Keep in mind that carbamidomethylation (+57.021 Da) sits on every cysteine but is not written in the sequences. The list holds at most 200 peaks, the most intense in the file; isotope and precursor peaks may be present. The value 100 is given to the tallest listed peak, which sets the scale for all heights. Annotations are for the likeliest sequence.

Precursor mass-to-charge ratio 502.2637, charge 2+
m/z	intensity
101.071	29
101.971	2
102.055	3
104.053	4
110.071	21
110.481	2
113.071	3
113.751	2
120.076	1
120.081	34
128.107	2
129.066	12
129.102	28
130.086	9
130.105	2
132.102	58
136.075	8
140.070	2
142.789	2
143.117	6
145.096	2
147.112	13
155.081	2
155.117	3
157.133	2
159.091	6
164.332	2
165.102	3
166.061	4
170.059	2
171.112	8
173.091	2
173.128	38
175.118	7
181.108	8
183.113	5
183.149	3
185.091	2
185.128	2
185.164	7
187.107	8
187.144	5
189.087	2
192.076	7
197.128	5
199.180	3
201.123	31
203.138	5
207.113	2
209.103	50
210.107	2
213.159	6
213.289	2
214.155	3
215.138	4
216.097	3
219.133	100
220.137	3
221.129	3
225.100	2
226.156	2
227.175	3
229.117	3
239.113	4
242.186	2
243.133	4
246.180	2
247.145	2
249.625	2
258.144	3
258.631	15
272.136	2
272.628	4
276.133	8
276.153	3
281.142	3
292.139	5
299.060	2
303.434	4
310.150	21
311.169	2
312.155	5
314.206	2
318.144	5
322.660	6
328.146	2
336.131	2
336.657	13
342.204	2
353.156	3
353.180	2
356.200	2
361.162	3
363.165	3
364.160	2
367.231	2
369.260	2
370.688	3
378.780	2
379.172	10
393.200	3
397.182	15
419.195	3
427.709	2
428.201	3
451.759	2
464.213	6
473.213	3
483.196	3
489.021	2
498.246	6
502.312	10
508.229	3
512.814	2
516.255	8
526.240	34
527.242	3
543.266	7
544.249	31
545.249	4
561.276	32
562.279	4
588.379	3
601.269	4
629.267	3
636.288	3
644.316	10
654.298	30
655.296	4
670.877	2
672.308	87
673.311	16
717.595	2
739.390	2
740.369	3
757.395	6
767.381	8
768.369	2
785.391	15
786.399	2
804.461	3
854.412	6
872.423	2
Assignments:
132.102 → y1
219.133 → y2
209.103 → b2
310.150 → b3
397.182 → b4
544.249 → b5
272.628 → b5^2
672.308 → b6
336.657 → b6^2
785.391 → b7
393.200 → b7^2
872.423 → b8
201.123 → y2-H2O
314.206 → y3-H2O
292.139 → b3-H2O
379.172 → b4-H2O
526.240 → b5-H2O
654.298 → b6-H2O
328.146 → b6-NH3^2
767.381 → b7-H2O
768.369 → b7-NH3
854.412 → b8-H2O
427.709 → b8-H2O^2
428.201 → b8-NH3^2
181.108 → a2
516.255 → a5
644.316 → a6
757.395 → a7
189.087 → internal-TS
239.113 → internal-HT
276.133 → internal-FQ
363.165 → internal-SFQ
464.213 → internal-TSFQ
473.213 → internal-HTSF
101.071 → immonium Q
110.071 → immonium H
120.081 → immonium F
210.107 → b2 M+1
220.137 → y2 M+1
527.242 → b5-H2O M+1
545.249 → b5 M+1
655.296 → b6-H2O M+1
673.311 → b6 M+1
786.399 → b7 M+1
Sequence: AHTSFQISL
Certainty: firm, 99%
Also possible: none
PTMs: none
Elemental formula: C45H70N12O14
Precursor mass error: -0.6 ppm
Explained intensity: 61%
Bond coverage: 7 of 8
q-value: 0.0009

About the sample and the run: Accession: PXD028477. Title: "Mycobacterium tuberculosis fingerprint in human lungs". Organisms in this study: Homo sapiens and Mycobacterium tuberculosis H37Rv. Recorded for this sample: material: exhaled breath condensate; extract: total protein, trypsin digest. enzyme=trypsin. Measured on Q Exactive HF-X.